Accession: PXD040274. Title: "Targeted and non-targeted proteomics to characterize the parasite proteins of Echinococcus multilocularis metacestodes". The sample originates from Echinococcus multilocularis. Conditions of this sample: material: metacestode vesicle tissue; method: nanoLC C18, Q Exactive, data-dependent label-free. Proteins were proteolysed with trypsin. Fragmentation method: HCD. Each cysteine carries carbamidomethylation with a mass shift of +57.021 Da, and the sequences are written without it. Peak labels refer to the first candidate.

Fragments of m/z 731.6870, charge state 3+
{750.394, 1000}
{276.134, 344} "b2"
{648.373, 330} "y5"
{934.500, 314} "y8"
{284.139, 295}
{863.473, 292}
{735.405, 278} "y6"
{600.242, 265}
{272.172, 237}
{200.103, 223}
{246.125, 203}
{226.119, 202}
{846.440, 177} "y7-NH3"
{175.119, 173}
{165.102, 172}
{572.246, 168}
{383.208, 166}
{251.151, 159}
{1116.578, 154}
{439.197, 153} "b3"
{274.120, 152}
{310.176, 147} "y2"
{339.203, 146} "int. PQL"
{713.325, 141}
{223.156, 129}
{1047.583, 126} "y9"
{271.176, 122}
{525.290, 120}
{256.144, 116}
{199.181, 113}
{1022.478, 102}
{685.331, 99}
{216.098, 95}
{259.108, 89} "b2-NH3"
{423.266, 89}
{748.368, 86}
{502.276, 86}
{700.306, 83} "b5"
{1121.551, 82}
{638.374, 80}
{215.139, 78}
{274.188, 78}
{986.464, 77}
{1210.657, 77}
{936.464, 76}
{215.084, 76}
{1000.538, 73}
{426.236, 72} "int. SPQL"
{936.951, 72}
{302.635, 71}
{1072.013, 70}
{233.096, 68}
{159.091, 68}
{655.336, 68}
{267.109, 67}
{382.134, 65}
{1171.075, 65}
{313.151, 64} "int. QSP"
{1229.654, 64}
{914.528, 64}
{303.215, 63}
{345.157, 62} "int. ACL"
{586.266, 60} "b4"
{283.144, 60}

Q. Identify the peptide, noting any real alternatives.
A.
- FQYFNSQACLAQSPQLYK, 0.99
Looks chimeric with: FADEHIPFSPFR, charge 2, m/z 731.86; its peaks: y1 175.119, b5 600.242, b6 713.325, y6 750.394, y7 863.473, y8 1000.538